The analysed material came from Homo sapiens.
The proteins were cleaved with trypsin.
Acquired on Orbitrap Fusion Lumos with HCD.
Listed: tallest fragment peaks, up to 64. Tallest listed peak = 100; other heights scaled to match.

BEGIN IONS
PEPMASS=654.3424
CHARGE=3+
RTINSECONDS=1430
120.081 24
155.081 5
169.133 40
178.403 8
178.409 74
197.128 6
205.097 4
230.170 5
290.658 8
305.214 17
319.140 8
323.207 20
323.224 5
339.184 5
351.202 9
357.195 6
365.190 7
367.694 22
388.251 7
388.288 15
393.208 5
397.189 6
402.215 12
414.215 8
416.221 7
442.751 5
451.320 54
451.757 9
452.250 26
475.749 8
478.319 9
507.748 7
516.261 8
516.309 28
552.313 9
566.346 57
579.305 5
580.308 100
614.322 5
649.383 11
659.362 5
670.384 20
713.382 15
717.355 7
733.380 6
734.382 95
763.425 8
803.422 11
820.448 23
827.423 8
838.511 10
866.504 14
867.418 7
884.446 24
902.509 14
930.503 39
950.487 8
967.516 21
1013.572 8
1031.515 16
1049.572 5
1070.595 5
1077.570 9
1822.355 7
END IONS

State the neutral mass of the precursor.
A neutral mass of 1960.005 Da follows from (m/z − 1.00728) × 3.

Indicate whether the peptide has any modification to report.
Yes, it is modified: a TMTpro tag on the N-terminus, oxidation on M1, oxidation on M10 and a TMTpro tag on K12.

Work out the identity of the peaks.
b2	580.31
b4	734.38
y2	566.35
y1	451.32
int(PV-CO)	169.13
b6	930.50
b2-CH4SO	516.31
b1	452.25
y5	884.45
F immonium	120.08
y5-CH4SO	820.45
y6-CH4SO	967.52
b4-CH4SO	670.38
intact tag	305.21
y6	1031.52
y3	713.38
a6	902.51
b6-CH4SO	866.50
y3-CH4SO	649.38
a2	552.31
int(PGPV)	351.20
b7	1077.57
y4	827.42
b7-CH4SO	1013.57
y6^2+	516.26
y4^2+	414.22
int(FGN)	319.14
y4-CH4SO	763.43
y5-NH3	867.42
b4-NH3	717.36
y6-NH3^2+	507.75
y3^2+	357.20
int(PV)	197.13
y8^2+	614.32
b8-CH4SO	1070.60
int(PG)	155.08
a7	1049.57
int(FG)	205.10

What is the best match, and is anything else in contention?
(tmtpro)-M(ox)QPGPVFGNM(ox)DK(tmtpro), probability 99%

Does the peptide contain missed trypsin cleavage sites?
Count: 0.

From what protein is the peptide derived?
VIP36-like protein (LMAN2L, Q9H0V9), residues 139 to 150.

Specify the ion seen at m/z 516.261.
m/z 516.261 is assigned as y6^2+, that is, the last 6 residues (FGNMDK), charge 2+.

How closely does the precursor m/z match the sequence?
The mass error is +0.5 ppm, as the calculated m/z is 654.3421.